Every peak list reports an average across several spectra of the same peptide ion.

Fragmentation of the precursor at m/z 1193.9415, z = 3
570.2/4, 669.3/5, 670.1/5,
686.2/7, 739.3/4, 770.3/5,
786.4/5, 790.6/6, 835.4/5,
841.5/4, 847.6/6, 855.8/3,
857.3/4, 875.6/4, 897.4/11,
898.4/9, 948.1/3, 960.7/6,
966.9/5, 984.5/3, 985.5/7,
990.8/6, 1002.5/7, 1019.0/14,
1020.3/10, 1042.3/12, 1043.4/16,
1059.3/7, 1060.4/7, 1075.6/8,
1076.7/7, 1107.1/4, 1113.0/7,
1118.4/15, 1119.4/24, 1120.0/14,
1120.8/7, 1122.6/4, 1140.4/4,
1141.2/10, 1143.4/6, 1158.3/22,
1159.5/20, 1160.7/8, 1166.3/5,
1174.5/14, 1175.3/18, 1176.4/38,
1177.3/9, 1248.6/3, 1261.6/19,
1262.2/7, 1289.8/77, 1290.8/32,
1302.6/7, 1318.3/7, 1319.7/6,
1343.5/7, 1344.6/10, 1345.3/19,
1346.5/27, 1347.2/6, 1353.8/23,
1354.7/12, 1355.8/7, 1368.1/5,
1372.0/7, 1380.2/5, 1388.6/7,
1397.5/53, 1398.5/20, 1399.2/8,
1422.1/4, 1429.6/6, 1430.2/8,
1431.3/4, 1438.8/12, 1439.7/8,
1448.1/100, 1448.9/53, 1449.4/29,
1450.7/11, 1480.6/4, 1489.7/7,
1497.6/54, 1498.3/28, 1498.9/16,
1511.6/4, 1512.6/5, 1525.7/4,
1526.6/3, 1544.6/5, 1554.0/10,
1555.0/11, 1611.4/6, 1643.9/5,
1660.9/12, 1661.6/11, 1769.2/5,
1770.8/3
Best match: VEMNLVTSQGVGQSIGSVTITETDKGLEFSPDLK (0.99)
Source protein: Superoxide dismutase [Cu-Zn] (sodC, P0AGD1) | Protein's organism: Escherichia coli | Residues the ladder does not order: V1-N4, V11-Q13, G16-T23, D24-S30, P31-D32, L33-K34
Peaks accounted for: 669.3 = b6-NH3, 984.5 = b9-H2O, 985.5 = b9-NH3, 1002.5 = b9, 1019.0 = y19(2+), 1075.6 = y20(2+), 1119.4 = y21(2+), 1248.6 = y11, 1261.6 = y24(2+), 1289.8 = y25(2+), 1353.8 = y26(2+), 1397.5 = y27(2+), 1438.8 = y28-H2O(2+), 1448.1 = y28(2+), 1497.6 = y29(2+), 1554.0 = y30(2+), 1555.0 = b30(2+), 1660.9 = b32(2+)

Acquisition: Material from Escherichia coli was analysed. Fragmentation was carried out by CID. Fragment tolerance: 0.5 m/z.